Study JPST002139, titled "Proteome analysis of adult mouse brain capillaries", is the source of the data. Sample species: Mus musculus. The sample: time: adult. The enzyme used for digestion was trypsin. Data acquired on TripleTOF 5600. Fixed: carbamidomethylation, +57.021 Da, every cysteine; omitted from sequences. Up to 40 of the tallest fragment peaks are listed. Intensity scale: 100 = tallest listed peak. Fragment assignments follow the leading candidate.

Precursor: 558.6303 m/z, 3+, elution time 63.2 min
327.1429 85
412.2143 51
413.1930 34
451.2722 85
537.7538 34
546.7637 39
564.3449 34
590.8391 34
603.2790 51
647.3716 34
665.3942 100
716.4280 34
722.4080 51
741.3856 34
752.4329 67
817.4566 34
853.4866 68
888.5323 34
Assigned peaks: [(451.2722, "y3"), (564.3449, "y4"), (665.3942, "y5"), (752.4329, "y6"), (853.4866, "y7"), (603.2790, "b6-H2O")]
Candidate: EASGLYSLTSTLYLR
Est. probability: 90%
Runners-up: nothing close
PTMs: none; Elemental formula: C75H120N18O25; Error: +1.1 ppm; Share of listed intensity explained: 45%; Bond coverage: 5 of 14; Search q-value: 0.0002; Species: Mus musculus; Observed mass: 1672.869 Da